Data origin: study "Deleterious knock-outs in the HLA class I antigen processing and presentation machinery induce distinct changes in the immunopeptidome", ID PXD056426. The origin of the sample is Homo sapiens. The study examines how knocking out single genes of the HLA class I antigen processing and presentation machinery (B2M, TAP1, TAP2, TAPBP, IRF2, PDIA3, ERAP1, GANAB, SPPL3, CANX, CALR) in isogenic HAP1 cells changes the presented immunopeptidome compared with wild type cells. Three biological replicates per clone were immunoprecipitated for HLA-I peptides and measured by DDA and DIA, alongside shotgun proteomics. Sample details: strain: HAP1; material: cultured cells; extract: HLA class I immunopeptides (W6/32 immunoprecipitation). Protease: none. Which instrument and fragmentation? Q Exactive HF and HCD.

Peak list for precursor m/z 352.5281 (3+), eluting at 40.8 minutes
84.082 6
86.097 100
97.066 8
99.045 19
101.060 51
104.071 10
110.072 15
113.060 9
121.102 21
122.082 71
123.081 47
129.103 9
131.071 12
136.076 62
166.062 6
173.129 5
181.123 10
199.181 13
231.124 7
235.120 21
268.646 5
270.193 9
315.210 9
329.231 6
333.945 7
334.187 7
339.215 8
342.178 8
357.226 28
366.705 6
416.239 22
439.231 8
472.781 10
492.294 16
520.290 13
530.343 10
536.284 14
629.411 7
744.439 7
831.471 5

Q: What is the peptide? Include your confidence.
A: RLSYPPHSV
Estimated confidence: 0.99

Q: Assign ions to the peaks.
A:
imm(L/I): 86.097
imm(H): 110.072
imm(Y): 136.076
y5²⁺: 268.646
b2: 270.193
a3: 329.231
b3-H2O: 339.215
y3: 342.178
b3: 357.226
y4: 439.231
a4: 492.294
b4: 520.290
y5: 536.284
Likely also present: ILSDVQRKV/3 at m/z 353.22, with y4 530.343, y5 629.411, y6 744.439, y7 831.471